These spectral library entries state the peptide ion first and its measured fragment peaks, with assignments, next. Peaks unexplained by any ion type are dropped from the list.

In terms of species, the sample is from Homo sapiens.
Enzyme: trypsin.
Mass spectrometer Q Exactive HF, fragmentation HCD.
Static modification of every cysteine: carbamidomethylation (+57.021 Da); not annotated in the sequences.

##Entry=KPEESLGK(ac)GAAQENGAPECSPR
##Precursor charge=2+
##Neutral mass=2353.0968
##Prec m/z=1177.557
1. 226.155 <183> <b2>
2. 227.102 <103> <int. PE>
3. 272.172 <284> <y2>
4. 337.187 <265> <b3-H2O>
5. 356.146 <198> <int. PEE>
6. 359.202 <156> <y3>
7. 484.236 <112> <b4>
8. 519.235 <289> <y4>
9. 571.266 <132> <b5>
10. 684.356 <244> <b6>
11. 741.379 <134> <b7>
12. 745.327 <999> <y6>
13. 873.389 <190> <y8>
14. 911.482 <297> <b8>
15. 987.433 <348> <y9>
16. 1039.546 <124> <b10>
17. 1110.562 <111> <b11>
18. 1116.463 <179> <y10>
19. 1168.544 <360> <p-H2O^2>
20. 1169.047 <841> <p-NH3^2>
21. 1315.568 <291> <y12>
22. 1386.601 <195> <y13>
23. 1443.626 <544> <y14>
24. 1609.765 <216> <b16>
25. 1670.757 <488> <y16>
26. 1870.891 <192> <y18>
Probability correct: 99%